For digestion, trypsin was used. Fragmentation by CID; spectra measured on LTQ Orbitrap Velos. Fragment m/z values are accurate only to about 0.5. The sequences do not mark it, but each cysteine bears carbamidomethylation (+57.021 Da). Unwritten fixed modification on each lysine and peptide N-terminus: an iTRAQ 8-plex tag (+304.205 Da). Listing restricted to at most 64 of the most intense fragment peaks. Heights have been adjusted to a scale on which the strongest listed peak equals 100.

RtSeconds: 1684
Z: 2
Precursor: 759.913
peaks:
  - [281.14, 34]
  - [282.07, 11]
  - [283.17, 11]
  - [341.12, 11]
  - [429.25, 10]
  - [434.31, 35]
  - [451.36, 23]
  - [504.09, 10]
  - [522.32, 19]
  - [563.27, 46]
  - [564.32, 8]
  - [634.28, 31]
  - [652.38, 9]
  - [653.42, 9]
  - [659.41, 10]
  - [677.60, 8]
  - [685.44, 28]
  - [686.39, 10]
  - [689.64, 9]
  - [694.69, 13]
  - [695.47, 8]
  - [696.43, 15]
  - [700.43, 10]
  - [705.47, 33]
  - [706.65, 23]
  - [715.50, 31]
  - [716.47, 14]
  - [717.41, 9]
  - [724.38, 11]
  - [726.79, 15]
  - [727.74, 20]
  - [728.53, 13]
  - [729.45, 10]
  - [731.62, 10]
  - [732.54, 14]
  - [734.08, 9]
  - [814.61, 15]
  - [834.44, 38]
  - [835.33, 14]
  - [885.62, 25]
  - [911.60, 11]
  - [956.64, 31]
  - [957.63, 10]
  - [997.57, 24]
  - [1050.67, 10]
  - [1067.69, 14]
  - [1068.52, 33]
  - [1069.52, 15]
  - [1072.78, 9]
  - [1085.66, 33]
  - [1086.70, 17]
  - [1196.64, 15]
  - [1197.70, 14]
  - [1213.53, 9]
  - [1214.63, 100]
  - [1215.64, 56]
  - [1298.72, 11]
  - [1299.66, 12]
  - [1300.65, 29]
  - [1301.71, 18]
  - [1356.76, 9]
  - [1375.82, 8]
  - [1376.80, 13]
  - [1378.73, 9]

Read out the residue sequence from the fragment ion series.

Taking the precursor at m/z 759.913 with its charge of 2+, we get a neutral mass of 1517.811 Da.

In the y series, reading runs from the C-terminus and begins at water plus a proton (19.018):
y1 451.36: +432.34 = K(+304.21)
y2 522.32: +70.96 = A
y3 685.44: +163.12 = Y
y4 814.61: +129.17 = E
y5 885.62: +71.01 = A
y6 956.64: +71.02 = A
y7 1085.66: +129.02 = E
Subtracting the last y ion from MH+: 433.16 = E with the terminal +304.21

Starting from a proton (1.007), the b series reads from the N-terminus:
b1 434.31: +433.30 = E with the terminal +304.21
b2 563.27: +128.96 = E
b3 634.28: +71.01 = A
b4 705.47: +71.19 = A
b5 834.44: +128.97 = E
b6 997.57: +163.13 = Y
b7 1068.52: +70.95 = A
The last b ion falls 432.29 short of MH+ minus water, which corresponds to K(+304.21)

The peptide that matches is EEAAEYAK, with a calculated mass of 1517.819 Da.

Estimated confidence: firm, 99%
Fragment matches: b2 at 563.27, b5 at 834.44, b1 at 434.31, y7 at 1085.66, b4 at 705.47, b7 at 1068.52, y6 at 956.64, b3 at 634.28, y3 at 685.44, y5 at 885.62, b6 at 997.57, y1 at 451.36, y2 at 522.32, y7 iso1 at 1086.70, b7 iso1 at 1069.52, y4 at 814.61, b5 iso1 at 835.33, y3 iso1 at 686.39, y6 iso1 at 957.63, b2 iso1 at 564.32